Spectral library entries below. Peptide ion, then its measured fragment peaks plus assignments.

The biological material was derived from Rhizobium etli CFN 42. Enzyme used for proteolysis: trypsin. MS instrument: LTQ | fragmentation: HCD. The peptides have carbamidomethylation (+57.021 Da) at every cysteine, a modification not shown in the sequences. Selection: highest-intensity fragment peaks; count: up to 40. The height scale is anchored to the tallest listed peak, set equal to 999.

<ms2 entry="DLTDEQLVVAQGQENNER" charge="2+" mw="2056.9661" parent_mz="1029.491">
<mz_values>1144.535 1045.466 1243.604 846.370 178.268 974.429 1356.687 178.258 815.378 232.141 114.403 702.295 914.447 175.119 957.403 1484.745 532.248 201.123 373.136 574.235 229.119 587.267 114.408 797.368 474.184 1368.150 1127.514 661.292 896.442 684.283 330.165 789.346 1012.626 346.125 445.192 486.220 258.109 1226.585 427.183 245.077</mz_values>
<intensity_values>999 946 528 413 319 311 236 214 212 204 135 133 116 98 91 89 79 77 73 72 72 68 67 67 66 65 63 63 56 55 51 50 50 49 47 46 43 43 40 37</intensity_values>
<label>"y10" "y9" "y11" "y7" "" "y8" "y12" "" "b7" "" "" "b6" "b8" "y1" "y8-NH3" "y13" "y4" "a2" "internal DEQ" "b5" "b2" "" "" "b7-H2O" "internal TDEQ" "" "y10-NH3" "y5" "b8-H2O" "b6-H2O" "b3" "y6" "" "internal TDE" "b4" "internal DEQL" "internal EQ" "y11-NH3" "b4-H2O" "internal DE"</label>
</ms2>
Confidence: 99%

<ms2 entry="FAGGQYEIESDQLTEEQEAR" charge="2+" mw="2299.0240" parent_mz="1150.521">
<mz_values>1434.636 1305.594 862.391 1547.721 1103.534 616.342 975.476 1676.760 1218.561 632.301 175.119 761.343 503.258 461.215 178.267 246.156 1142.120 1839.827 1684.903 243.109 1416.627 350.183 753.322 314.147 127.900 1086.506 219.113 416.193 579.257 293.114 127.845 444.187 375.200 624.277 120.081 866.406 735.311 191.118 127.956 1409.717</mz_values>
<intensity_values>999 939 555 519 417 377 310 307 299 272 263 257 229 224 221 216 191 179 178 172 166 166 162 161 154 142 139 136 135 129 128 114 112 110 103 98 94 91 87 86</intensity_values>
<label>"y12" "y11" "y7" "y13" "y9" "" "y8" "y14" "y10" "y5" "y1" "y6" "y4" "b5" "" "y2" "" "y15" "" "internal GGQ" "y12-H2O" "" "b7" "internal AGGQ" "" "y9-NH3" "b2" "" "" "internal YE" "" "b5-NH3" "y3" "b6" "imm. F" "b8" "b7-H2O" "a2" "" ""</label>
</ms2>
Confidence: 99%

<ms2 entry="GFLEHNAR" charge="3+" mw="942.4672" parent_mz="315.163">
<mz_values>120.081 175.119 177.103 249.133 360.200 187.145 416.262 497.259 110.072 215.139 626.301 173.129 430.278 304.649 246.157 178.268 158.093 249.099 221.104 178.258 343.174 303.178 503.237 252.110 529.347 213.070 555.326 197.129 129.110 201.124 286.152 267.110 387.199 379.210 296.135 229.130 115.087 112.087 116.071 232.141</mz_values>
<intensity_values>999 514 498 382 357 353 337 327 309 186 171 168 158 154 127 125 122 96 88 83 78 71 70 68 67 66 65 56 54 53 51 50 50 48 47 45 44 43 43 40</intensity_values>
<label>"imm. F" "y1" "a2" "y4^2+" "y3" "" "" "y4" "imm. H" "" "y5" "" "" "y5-H2O^2+" "y2" "" "y1-NH3" "internal EH-H2O" "" "" "y3-NH3" "" "" "internal HN" "" "" "" "" "" "" "" "internal EH" "" "" "" "y2-NH3" "" "imm. R-NH3" "" ""</label>
</ms2>
Confidence: 99%

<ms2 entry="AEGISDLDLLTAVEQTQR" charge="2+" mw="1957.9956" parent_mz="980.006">
<mz_values>932.482 1045.567 1273.679 1588.822 1158.652 831.434 258.109 661.328 760.397 1386.764 343.198 1501.790 129.111 532.285 201.088 175.120 143.118 801.364 914.455 371.193 573.251 431.179 178.260 404.226 373.173 173.093 544.262 601.286 303.178 783.355 555.242 896.439 256.130 136.076 686.331 1027.549 484.206 316.151 1570.815 110.072</mz_values>
<intensity_values>999 681 674 487 469 427 384 311 298 238 227 196 176 169 157 147 129 114 91 86 79 78 77 73 58 57 56 55 54 54 53 48 48 47 46 45 41 41 40 40</intensity_values>
<label>"y8" "y9" "y11" "y14" "y10" "y7" "b3" "y5" "y6" "y12" "a4" "y13" "" "y4" "b2" "y1" "" "b8" "b9" "b4" "b6" "internal SDLD" "" "y3" "internal GISD" "a2" "" "" "y2" "b8-H2O" "b6-H2O" "b9-H2O" "" "" "b7" "" "" "internal ISD" "y14-H2O" ""</label>
</ms2>
Confidence: 99%

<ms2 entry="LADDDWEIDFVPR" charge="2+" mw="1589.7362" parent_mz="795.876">
<mz_values>875.464 746.422 1061.544 272.173 633.337 1406.627 518.310 157.134 1176.571 129.111 185.129 159.092 1291.596 968.561 175.119 777.392 371.241 1477.663 300.156 120.081 530.211 178.266 346.089 255.146 987.011 306.161 417.123 136.076 289.135 970.497 969.489 1087.582 845.333 1030.543 1161.582 974.503 857.450 848.430 973.500 1244.661</mz_values>
<intensity_values>999 765 764 722 615 610 592 412 370 360 337 292 276 258 240 237 226 173 167 149 145 138 138 121 120 118 118 117 113 112 112 102 97 94 94 93 90 88 82 79</intensity_values>
<label>"y7" "y6" "y8" "y2" "y5" "y11" "y4" "a2" "y9" "" "b2" "imm. W" "y10" "" "y1" "" "y3" "y12" "b3" "imm. F" "b5" "" "internal DDD" "y2-NH3" "" "" "internal ADDD" "" "" "" "" "" "b7" "" "" "" "y7-H2O" "" "" ""</label>
</ms2>
Confidence: 99%